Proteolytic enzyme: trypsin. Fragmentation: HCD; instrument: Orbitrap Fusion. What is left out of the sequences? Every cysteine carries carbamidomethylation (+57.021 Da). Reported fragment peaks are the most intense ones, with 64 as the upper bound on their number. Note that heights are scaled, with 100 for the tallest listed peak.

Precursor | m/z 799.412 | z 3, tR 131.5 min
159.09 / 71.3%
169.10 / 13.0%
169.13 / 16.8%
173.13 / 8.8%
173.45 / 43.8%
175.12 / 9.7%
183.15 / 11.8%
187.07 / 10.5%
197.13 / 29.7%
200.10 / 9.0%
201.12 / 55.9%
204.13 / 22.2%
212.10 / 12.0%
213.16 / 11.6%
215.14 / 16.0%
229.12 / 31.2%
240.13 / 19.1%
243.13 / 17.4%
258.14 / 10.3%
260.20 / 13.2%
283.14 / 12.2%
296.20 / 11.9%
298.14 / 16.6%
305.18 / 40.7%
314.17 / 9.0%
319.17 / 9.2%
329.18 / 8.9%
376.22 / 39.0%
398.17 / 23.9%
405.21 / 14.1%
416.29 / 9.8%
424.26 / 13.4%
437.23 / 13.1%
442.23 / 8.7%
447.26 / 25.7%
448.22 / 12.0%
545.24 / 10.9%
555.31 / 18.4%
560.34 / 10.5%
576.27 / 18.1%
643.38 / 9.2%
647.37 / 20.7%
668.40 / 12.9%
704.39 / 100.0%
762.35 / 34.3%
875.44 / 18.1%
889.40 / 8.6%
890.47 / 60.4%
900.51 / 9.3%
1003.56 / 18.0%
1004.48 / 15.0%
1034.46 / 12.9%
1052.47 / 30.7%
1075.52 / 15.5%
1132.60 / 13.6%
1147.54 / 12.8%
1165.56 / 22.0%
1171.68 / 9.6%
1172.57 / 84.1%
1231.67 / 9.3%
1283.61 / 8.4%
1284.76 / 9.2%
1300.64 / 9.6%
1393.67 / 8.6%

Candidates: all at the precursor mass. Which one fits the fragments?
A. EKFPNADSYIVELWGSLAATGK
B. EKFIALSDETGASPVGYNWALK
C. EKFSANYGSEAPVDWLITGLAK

(A)
Matched b and y ions per candidate: 17 for A, 3 for B and 2 for C.

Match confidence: 99%
Labelled peaks: 159.09 = Imm-W | 173.13 = int(SL-CO) | 187.07 = int(AD) | 201.12 = int(SL) | 204.13 = y2 | 212.10 = int(PN) | 213.16 = int(IV) | 215.14 = int(EL-CO) | 229.12 = int(VE) | 240.13 = b2-H2O | 243.13 = int(EL) | 258.14 = b2 | 283.14 = int(PNA) | 305.18 = y3 | 329.18 = int(GSLA) | 376.22 = y4 | 398.17 = int(PNAD) | 405.21 = b3 | 437.23 = y9-NH3 2+ | 447.26 = y5 | 560.34 = y6 | 647.37 = y7 | 704.39 = y8 | 889.40 = b8 | 890.47 = y9 | 1003.56 = y10 | 1034.46 = b9-H2O | 1052.47 = b9 | 1132.60 = y11 | 1147.54 = b10-H2O | 1165.56 = b10 | 1231.67 = y12 | 1393.67 = b12